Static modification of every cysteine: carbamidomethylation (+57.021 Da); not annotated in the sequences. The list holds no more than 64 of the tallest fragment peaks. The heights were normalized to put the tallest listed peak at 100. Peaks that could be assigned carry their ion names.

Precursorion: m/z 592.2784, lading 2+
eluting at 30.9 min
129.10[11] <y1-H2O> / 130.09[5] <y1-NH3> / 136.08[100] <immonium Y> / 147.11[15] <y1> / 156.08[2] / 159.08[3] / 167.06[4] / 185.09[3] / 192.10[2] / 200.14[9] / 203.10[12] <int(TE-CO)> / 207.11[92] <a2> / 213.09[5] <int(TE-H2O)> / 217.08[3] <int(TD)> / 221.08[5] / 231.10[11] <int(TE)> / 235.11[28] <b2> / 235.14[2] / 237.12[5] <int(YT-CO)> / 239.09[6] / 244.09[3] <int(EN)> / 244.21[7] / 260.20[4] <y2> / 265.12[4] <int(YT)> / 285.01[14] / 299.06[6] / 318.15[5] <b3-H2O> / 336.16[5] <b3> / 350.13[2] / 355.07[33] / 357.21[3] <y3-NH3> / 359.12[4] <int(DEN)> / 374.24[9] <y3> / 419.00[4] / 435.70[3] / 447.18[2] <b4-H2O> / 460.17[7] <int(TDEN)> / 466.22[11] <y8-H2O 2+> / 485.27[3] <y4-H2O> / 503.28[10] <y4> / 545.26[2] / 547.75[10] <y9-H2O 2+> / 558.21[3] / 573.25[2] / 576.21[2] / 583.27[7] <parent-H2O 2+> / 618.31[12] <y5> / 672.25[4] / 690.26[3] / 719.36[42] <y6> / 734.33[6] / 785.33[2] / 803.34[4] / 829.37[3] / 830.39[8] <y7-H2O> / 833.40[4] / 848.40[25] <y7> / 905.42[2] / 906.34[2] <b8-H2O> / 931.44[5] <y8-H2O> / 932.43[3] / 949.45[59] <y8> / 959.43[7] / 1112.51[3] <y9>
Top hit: AYTETDENIK (99%)
Chemical formula: C50H78N12O21
Theoretical neutral mass: 1182.5404 Da
Precursor mass error: +1.5 ppm
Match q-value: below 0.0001
Protein: 18S rRNA aminocarboxypropyltransferase (EHI_100490, C4M0T7)
Protein positions: 174-183
Neutral mass: 1182.542 Da

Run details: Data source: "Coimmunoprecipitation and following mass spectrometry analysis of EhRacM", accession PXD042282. The sample was taken from Entamoeba histolytica HM-1:IMSS. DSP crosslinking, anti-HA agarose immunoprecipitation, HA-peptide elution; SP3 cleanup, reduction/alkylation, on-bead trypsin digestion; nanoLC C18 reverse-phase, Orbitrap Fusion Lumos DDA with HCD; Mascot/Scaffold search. Experimental condition: strain: HM-1:IMSS; material: trophozoites; genotype: HA-EhRacM overexpression; treatment: DSP crosslinking; medium: BIS medium; extract: anti-HA co-immunoprecipitation eluate. The protein sample was treated with trypsin for digestion. The experiment used Orbitrap Fusion Lumos as its mass spectrometer.